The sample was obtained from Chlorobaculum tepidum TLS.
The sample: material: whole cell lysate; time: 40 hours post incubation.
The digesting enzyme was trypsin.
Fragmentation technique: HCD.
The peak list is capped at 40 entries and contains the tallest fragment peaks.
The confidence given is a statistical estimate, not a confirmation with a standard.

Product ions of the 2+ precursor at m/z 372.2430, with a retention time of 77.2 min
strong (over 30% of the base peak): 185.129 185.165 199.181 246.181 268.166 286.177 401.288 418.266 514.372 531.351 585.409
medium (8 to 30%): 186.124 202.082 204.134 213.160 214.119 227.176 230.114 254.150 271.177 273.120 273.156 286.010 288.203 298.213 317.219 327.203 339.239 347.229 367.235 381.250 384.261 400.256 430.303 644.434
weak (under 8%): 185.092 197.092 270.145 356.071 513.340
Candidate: SAAILIR
Confidence: 35%
Other possibilities: SAAILLR (confidence 35%); SAALLLR (confidence 25%)
The sequence fits with Ile and with Leu.
Explained peaks for the leading candidate:
ion	m/z
b3	230.114
y2-NH3	271.177
y2	288.203
int. AIL	298.213
y3-NH3	384.261
y3	401.288
y4	514.372
y5	585.409
Further peaks fit a co-eluting peptide: VLLATVK (2+, m/z 372.26): b2 213.160, y2 246.181, y3 347.229, y4 418.266, y5 531.351, y6 644.434